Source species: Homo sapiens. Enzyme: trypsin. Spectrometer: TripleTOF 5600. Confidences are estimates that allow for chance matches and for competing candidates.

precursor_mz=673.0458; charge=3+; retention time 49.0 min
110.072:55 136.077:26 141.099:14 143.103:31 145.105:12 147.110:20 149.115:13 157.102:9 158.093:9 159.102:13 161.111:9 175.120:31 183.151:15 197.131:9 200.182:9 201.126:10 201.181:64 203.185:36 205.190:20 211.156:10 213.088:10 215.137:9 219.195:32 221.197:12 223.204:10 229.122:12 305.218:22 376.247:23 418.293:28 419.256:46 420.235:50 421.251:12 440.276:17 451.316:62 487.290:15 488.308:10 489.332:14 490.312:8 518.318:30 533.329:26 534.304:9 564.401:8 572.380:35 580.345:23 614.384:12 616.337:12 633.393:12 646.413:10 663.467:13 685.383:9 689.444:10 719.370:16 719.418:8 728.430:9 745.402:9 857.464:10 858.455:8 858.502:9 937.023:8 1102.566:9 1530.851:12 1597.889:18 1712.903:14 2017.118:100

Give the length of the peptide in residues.
Number of residues: 14.

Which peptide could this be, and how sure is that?
[iTRAQ8plex]-DIILREDLEELQAR [99%]

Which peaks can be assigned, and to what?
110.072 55 n/a
136.077 26 n/a
141.099 14 n/a
143.103 31 n/a
145.105 12 n/a
147.110 20 n/a
149.115 13 n/a
157.102 9 n/a
158.093 9 y(1)-17
159.102 13 n/a
161.111 9 n/a
175.120 31 y(1)
183.151 15 n/a
197.131 9 n/a
200.182 9 n/a
201.126 10 n/a
201.181 64 n/a
203.185 36 n/a
205.190 20 n/a
211.156 10 n/a
213.088 10 n/a
215.137 9 n/a
219.195 32 n/a
221.197 12 n/a
223.204 10 n/a
229.122 12 n/a
305.218 22 n/a
376.247 23 n/a
418.293 28 n/a
419.256 46 n/a
420.235 50 b(1)
421.251 12 n/a
440.276 17 n/a
451.316 62 n/a
487.290 15 y(4)
488.308 10 n/a
489.332 14 n/a
490.312 8 n/a
518.318 30 n/a
533.329 26 b(2)
534.304 9 n/a
564.401 8 n/a
572.380 35 n/a
580.345 23 b(7)^2
614.384 12 n/a
616.337 12 y(5)
633.393 12 n/a
646.413 10 b(3)
663.467 13 n/a
685.383 9 n/a
689.444 10 n/a
719.370 16 n/a
719.418 8 n/a
728.430 9 n/a
745.402 9 n/a
857.464 10 n/a
858.455 8 y(7)
858.502 9 n/a
937.023 8 n/a
1102.566 9 n/a
1530.851 12 b(10)
1597.889 18 y(13)
1712.903 14 n/a
2017.118 100 prec

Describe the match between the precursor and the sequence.
The calculated m/z comes out at 673.0459, for an error of -0.1 ppm.